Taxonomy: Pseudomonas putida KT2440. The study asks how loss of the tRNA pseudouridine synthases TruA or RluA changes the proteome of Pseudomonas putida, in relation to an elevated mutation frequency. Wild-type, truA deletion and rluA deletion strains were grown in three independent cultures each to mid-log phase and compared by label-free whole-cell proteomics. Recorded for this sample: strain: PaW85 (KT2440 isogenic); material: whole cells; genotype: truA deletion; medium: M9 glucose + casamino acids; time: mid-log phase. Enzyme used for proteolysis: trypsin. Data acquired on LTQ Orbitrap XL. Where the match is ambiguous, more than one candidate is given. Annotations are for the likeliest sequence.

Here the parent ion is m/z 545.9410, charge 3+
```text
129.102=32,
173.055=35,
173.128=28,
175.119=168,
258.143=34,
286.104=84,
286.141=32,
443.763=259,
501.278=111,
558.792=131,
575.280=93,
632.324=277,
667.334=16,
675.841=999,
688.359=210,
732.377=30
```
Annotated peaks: y1 (175.119); y7 2+ (443.763); y8 2+ (501.278); y9 2+ (558.792); y10 2+ (632.324); y11 2+ (675.841); y12 2+ (732.377); b2 (173.055); b3 (286.141); y11-NH3 2+ (667.334); a3 (258.143)
Best hit: DGLSFDDAREQVKR
Confidence: firm
Modifications: none | Elemental formula: C68H110N22O25 | Error: -0.0 ppm | Share of listed intensity explained: 82% | Observed mass: 1634.801 Da | Order not shown by the fragments: D1-G2, A8-K13